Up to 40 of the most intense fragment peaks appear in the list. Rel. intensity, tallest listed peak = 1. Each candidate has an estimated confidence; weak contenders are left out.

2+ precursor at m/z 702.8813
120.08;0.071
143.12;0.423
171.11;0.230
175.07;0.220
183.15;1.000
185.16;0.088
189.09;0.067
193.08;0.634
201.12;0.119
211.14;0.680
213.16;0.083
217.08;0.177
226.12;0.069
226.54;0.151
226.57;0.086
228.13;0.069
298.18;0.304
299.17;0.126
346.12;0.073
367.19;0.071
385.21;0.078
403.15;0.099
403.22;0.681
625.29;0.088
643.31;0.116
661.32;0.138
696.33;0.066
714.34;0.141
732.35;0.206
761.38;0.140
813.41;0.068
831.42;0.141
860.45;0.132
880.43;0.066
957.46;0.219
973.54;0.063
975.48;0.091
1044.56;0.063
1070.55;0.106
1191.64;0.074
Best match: LANLITDSMLWK, toss-up
Observed mass: 1403.748 Da
Fragment assignments: {"b(3)": 299.17, "y(6)-H2O": 761.38, "y(7)": 880.43, "y(8)-H2O": 975.48}

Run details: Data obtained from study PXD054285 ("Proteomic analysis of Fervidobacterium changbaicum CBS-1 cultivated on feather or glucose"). Organism of origin: Fervidobacterium changbaicum. Conditions of this sample: strain: CBS-1; genome: CP026721. For digestion, trypsin was used. Instrument for these spectra: Orbitrap Exploris 480.